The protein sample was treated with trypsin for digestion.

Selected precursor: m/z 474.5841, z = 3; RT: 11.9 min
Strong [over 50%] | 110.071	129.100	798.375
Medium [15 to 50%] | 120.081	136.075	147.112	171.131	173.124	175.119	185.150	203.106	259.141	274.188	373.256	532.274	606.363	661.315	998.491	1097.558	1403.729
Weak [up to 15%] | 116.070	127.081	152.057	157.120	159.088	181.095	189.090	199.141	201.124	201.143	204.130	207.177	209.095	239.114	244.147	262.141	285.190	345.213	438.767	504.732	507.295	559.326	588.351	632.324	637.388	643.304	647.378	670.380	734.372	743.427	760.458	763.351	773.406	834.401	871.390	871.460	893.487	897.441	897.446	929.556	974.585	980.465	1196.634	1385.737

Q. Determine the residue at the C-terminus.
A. That is arginine (R).

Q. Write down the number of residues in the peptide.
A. Peptide length = 12 residues.

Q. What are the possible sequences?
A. QPVVTVHEELDR
Probability: 0.98

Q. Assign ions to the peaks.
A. 110.071 = imm. H, 175.119 = y1, 201.124 = int. VT, 209.095 = b2-NH3, 507.295 = b5-H2O, 532.274 = y4, 606.363 = b6-H2O, 643.304 = y5-H2O, 661.315 = y5, 743.427 = b7-H2O, 798.375 = y6, 897.441 = y7, 998.491 = y8, 1097.558 = y9, 1196.634 = y10

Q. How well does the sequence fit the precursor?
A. Against the calculated m/z of 474.5843, the error is -0.4 ppm.

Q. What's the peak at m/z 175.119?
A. m/z: 175.119 | Ion: y1 | Description: the last residue (R), charge 1+

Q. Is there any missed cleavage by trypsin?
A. The peptide contains none.